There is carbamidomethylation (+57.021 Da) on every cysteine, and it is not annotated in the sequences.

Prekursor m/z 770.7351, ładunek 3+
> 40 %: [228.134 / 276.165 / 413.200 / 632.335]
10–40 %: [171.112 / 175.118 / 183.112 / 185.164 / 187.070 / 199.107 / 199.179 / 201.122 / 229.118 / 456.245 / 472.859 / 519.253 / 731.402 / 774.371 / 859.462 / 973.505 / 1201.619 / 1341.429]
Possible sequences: {"LNVEVDAAPTVDLNQVLNETR": "99%"}
Modifications: none; Explained intensity: 87%; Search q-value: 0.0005; Protein match: Keratin, type I cuticular Ha3-I (KRT33A, O76009); Neutral mass: 2309.183 Da
Labelled peaks: {"y1": 175.118, "y2": 276.165, "y4": 519.253, "y5": 632.335, "y6": 731.402, "y7": 859.462, "y8": 973.505, "y10": 1201.619, "b2": 228.134, "b4": 456.245, "PT-CO internal": 171.112, "TV-H2O internal": 183.112, "DA internal": 187.070, "PT internal": 199.107, "TV internal": 201.122, "VE internal": 229.118, "PTVD internal": 413.200}

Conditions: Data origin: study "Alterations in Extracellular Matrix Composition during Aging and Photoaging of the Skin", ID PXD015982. organism=Homo sapiens. Cryo-milled skin was extracted step-wise into a cellular fraction (NaCl/CHAPS), a soluble ECM fraction (chaotrope) and an insoluble ECM fraction (CNBr digest). Each fraction was digested by FASP with trypsin and analysed by nanoLC C18 120-min gradient on an LTQ Orbitrap Velos with top-20 CID. Experimental condition: material: skin, hip. Enzyme used for proteolysis: trypsin. For these measurements the instrument was LTQ Orbitrap Velos.